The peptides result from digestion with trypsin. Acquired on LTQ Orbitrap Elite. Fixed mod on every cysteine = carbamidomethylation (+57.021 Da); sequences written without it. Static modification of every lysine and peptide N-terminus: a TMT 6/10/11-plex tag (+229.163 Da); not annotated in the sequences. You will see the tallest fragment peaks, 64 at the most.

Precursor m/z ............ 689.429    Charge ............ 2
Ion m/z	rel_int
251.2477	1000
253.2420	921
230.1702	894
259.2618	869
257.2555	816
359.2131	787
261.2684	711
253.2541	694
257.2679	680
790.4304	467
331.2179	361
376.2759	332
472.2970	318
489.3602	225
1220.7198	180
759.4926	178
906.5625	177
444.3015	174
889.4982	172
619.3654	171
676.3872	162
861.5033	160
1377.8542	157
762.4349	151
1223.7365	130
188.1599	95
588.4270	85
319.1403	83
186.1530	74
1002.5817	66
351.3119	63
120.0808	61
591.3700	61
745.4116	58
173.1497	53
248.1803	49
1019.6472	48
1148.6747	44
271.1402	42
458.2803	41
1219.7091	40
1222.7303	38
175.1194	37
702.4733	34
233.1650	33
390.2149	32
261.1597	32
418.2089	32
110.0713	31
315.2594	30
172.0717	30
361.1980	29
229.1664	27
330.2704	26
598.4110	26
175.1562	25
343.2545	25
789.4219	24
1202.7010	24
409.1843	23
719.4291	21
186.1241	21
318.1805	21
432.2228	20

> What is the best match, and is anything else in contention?
EIFGNVLK [firm]

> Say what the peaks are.
120.0808 -> imm F, 230.1702 -> whole tag, 271.1402 -> GNV internal, 318.1805 -> IFG internal, 319.1403 -> FGN internal, 331.2179 -> a1, 359.2131 -> b1, 376.2759 -> y1, 418.2089 -> FGNV internal, 432.2228 -> IFGN internal, 444.3015 -> a2, 472.2970 -> b2, 489.3602 -> y2, 588.4270 -> y3, 591.3700 -> a3, 619.3654 -> b3, 676.3872 -> b4, 702.4733 -> y4, 759.4926 -> y5, 762.4349 -> a5, 790.4304 -> b5, 861.5033 -> a6, 889.4982 -> b6, 906.5625 -> y6, 1002.5817 -> b7, 1019.6472 -> y7, 1377.8542 -> precursor

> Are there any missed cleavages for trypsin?
None were missed.

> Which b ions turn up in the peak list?
b1, b2, b3, b4, b5, b6 and b7.

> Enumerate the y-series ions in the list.
y1, y2, y3, y4, y5, y6 and y7.